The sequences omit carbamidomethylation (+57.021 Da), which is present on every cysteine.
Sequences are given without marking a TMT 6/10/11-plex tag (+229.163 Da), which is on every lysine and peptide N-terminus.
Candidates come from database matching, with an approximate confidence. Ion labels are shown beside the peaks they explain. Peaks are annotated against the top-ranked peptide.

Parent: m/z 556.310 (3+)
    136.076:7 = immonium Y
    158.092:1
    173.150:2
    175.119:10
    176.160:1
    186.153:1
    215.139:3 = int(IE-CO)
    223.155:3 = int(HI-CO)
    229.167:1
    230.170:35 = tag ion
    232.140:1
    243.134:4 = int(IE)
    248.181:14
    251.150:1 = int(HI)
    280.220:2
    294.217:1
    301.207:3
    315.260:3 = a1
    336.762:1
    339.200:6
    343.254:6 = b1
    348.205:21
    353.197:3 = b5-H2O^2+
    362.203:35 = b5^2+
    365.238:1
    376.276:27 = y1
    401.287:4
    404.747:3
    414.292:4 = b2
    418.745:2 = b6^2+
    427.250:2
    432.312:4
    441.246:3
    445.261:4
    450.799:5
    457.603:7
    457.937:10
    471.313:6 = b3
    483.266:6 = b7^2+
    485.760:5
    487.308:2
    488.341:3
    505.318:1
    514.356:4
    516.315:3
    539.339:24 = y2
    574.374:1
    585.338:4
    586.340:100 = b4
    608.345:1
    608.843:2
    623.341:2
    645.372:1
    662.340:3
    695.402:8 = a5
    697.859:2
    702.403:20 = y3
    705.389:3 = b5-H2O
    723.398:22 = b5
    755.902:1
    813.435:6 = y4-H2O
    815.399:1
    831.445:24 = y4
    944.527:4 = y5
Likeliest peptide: LAGDHIEYYK
Confidence: near certain
Alternatives: none
Modified residues: only the fixed ones
Molecular formula: C72[13C]8H121N15[15N]2O21
Theoretical neutral mass: 1665.9132 Da
Explained intensity: 71%
Protein match: Mitochondrial inner membrane protein OXA1L (OXA1L, Q15070)
Species: Homo sapiens
Precursor neutral mass: 1665.908 Da
Residues the ladder does not order: none

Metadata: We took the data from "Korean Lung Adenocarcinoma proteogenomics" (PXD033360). Species: Homo sapiens. Recorded for this sample: material: lung tissue; clinical group: never-smoker lung adenocarcinoma without EGFR or ALK alteration; extract: tryptic peptides, high-pH reversed-phase fraction, global proteome; fraction: 18. Enzyme used for proteolysis: trypsin. How were the spectra acquired? On Q Exactive, using HCD.